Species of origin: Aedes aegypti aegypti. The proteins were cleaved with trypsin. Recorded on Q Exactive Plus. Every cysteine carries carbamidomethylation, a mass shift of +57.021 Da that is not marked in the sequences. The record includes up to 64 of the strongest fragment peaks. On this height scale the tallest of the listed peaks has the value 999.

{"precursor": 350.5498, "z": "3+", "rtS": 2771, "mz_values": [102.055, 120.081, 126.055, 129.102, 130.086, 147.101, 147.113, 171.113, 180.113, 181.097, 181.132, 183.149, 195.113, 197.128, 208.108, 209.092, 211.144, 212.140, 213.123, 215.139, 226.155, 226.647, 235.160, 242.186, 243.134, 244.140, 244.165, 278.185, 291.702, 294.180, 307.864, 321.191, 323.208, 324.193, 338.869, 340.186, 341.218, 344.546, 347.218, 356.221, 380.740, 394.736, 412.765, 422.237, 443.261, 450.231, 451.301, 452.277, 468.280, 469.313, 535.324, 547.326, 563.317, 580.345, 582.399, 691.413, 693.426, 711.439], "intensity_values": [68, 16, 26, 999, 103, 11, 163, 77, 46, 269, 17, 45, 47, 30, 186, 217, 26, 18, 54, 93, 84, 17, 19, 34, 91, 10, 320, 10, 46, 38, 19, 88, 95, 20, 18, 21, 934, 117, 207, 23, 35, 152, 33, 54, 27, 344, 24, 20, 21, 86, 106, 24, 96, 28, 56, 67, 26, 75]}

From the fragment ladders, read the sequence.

Precursor (3+) at m/z 350.5498: neutral mass 1048.628 Da.

Reading from the C-terminal end, the y series starts at water plus a proton (19.018):
y1 147.113: +128.095 = K
y2 244.165: +97.052 = P
y3 341.218: +97.053 = P
y4 469.313: +128.095 = K
y5 582.399: +113.086 = L/I
y6 711.439: +129.040 = E
Mass difference, last y ion to MH+: 338.20 = unidentified residues

So far the sequence reads <338.20>ELKPPK, with masses in place of the unread parts. Each L may be isoleucine.

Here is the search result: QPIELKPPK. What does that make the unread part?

QPI weighs 338.195, for the gap of 338.20.
Calculated mass 1048.628 Da; observed 1048.628 Da.

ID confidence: 99%
Annotation:
| m/z | ion |
|---|---|
| 147.113 | y1 |
| 244.165 | y2 |
| 341.218 | y3 |
| 171.113 | y3 2+ |
| 469.313 | y4 |
| 235.160 | y4 2+ |
| 582.399 | y5 |
| 291.702 | y5 2+ |
| 711.439 | y6 |
| 356.221 | y6 2+ |
| 412.765 | y7 2+ |
| 307.864 | y8 3+ |
| 129.102 | y1-H2O |
| 130.086 | y1-NH3 |
| 226.155 | y2-H2O |
| 323.208 | y3-H2O |
| 324.193 | y3-NH3 |
| 451.301 | y4-H2O |
| 226.647 | y4-NH3 2+ |
| 693.426 | y6-H2O |
| 347.218 | y6-H2O 2+ |
| 208.108 | b2-H2O |
| 209.092 | b2-NH3 |
| 321.191 | b3-H2O |
| 450.231 | b4-H2O |
| 563.317 | b5-H2O |
| 691.413 | b6-H2O |
| 394.736 | b7-H2O 2+ |
| 443.261 | b8-H2O 2+ |
| 344.546 | parent-H2O 3+ |
| 183.149 | int. PI-CO |
| 195.113 | int. PP |
| 211.144 | int. PI |
| 215.139 | int. IE-CO |
| 242.186 | int. LK |
| 243.134 | int. IE |
| 340.186 | int. PIE |
| 468.280 | int. ELKP |
| 102.055 | imm(E) |